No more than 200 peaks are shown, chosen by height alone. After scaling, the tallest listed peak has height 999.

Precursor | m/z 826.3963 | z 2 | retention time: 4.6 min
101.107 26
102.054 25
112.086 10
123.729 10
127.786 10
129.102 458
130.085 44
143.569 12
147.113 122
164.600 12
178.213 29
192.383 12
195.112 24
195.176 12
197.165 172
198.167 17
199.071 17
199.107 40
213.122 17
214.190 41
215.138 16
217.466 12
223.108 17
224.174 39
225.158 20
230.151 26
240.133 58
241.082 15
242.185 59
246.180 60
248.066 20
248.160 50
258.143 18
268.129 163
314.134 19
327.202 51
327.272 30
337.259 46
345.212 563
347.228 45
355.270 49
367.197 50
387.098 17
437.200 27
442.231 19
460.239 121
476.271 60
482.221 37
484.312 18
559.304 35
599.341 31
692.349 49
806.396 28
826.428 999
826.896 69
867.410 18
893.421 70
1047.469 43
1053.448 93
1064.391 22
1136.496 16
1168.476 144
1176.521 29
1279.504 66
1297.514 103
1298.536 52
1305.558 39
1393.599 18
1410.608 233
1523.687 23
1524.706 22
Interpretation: KIIEDC[+57.0215]SNSEETVK, probability 0.99
PTMs: carbamidomethylation on C6
Chemical formula: C67H114N18O28S
Calculated monoisotopic mass: 1650.7771 Da
Precursor mass error: +0.6 ppm
Backbone bonds with an ion: 13 of 13
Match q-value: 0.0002
Residues whose order the peaks leave open: none
Assignments: a1+ (101.107), Imm-E (102.054), y1-H2O+ (129.102), y1-NH3+ (130.085), y1+ (147.113), a2+ (214.190), b2-H2O+ (224.174), b2-NH3+ (225.158), b2+ (242.185), y2+ (246.180), a3+ (327.272), b3-H2O+ (337.259), y3+ (347.228), b3+ (355.270), y4+ (476.271), b4+ (484.312), b5+ (599.341), y6+ (692.349), y7+ (806.396), y8+ (893.421), b9+ (1047.469), y9+ (1053.448), y10+ (1168.476), b10+ (1176.521), y11-H2O+ (1279.504), y11+ (1297.514), b11+ (1305.558), y12+ (1410.608), y13+ (1523.687)

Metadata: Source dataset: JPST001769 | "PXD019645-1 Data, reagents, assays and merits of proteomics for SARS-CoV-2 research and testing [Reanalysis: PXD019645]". Digested with trypsin. Instrument for these spectra: Orbitrap Fusion Lumos.